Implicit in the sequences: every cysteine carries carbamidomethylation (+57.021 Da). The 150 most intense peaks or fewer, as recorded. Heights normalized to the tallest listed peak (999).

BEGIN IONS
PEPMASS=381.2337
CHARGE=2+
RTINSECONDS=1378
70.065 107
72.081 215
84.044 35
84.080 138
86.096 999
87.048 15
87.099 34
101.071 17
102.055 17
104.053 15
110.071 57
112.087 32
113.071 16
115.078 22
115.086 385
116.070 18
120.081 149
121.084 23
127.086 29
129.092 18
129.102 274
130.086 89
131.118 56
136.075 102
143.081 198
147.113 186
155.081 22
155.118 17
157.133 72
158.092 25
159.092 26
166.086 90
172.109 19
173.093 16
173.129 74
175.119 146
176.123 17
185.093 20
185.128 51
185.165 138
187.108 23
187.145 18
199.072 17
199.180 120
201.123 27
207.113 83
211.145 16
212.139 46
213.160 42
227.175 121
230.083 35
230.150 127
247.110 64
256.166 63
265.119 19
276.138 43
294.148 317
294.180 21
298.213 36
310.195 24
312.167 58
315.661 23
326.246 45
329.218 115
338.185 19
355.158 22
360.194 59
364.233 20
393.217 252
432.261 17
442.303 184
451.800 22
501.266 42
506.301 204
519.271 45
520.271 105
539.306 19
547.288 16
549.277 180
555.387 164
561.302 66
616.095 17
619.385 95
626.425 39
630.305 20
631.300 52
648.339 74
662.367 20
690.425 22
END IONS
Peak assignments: 147.11 (y1+), 294.15 (y2+), 393.22 (y3+), 506.30 (y4+), 619.39 (y5+), 310.20 (y5++), 690.43 (y6+), 143.08 (b2+), 256.17 (b3+), 129.10 (y1-H2O+), 130.09 (y1-NH3+), 230.15 (y2-CH4SO+), 276.14 (y2-H2O+), 329.22 (y3-CH4SO+), 442.30 (y4-CH4SO+), 555.39 (y5-CH4SO+), 626.43 (y6-CH4SO+), 115.09 (a2+), 157.13 (AL-CO internal), 185.13 (AL internal), 185.17 (LV-CO internal), 199.18 (LL-CO internal), 213.16 (LV internal), 227.18 (LL internal), 247.11 (VM(+15.99) internal), 298.21 (ALL internal), 326.25 (LLV internal), 360.19 (LVM(+15.99) internal), 72.08 (imm. V), 84.08 (imm. K-NH3), 86.10 (imm. L/I), 104.05 (imm. M), 87.10 (imm. L/I 13C)
Best match: AALLVM(+15.99)K [secure]
Error: +1.5 ppm; Backbone bonds with an ion: 6 of 6; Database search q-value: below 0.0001; Species: Toxoplasma gondii

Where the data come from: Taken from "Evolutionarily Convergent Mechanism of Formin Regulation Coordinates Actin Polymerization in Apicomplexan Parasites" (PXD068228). Organism: Toxoplasma gondii ME49. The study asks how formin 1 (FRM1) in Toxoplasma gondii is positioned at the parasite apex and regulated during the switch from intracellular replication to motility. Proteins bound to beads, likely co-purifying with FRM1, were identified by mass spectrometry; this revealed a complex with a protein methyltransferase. Sample details: strain: ME49; extract: in-gel tryptic digest. Proteins were digested with trypsin. The peptides were measured on Orbitrap Eclipse.